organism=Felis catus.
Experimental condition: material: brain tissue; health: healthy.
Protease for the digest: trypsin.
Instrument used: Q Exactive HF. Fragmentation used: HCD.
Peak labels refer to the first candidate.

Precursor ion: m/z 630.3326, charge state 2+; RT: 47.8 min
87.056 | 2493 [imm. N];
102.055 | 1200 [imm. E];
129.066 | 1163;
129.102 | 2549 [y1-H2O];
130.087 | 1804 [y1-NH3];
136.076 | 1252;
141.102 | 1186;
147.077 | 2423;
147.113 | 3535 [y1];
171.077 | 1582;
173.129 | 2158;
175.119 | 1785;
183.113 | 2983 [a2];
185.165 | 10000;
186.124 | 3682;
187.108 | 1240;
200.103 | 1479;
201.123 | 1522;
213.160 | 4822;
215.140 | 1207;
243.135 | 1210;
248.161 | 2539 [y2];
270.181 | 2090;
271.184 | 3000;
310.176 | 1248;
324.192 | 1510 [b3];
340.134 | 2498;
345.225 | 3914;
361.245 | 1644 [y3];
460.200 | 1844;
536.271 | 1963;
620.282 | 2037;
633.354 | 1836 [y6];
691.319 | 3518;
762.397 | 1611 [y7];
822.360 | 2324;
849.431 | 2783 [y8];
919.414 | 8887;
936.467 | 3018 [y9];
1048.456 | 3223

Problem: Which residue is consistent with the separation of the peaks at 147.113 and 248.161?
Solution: The step is 101.048; threonine (T) has residue mass 101.048 and matches it.

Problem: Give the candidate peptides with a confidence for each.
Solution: [Gln->pyro-Glu]-QVLSSENSALTK, high, 99%
Likely interfering peptide: VIEPMAC[Carbamidomethyl]DGLR, 2+, precursor 630.81. Ions: y1 175.119, b2 213.160, y3 345.225, y5 620.282, y6 691.319, y7 822.360, y8 919.414, y9 1048.456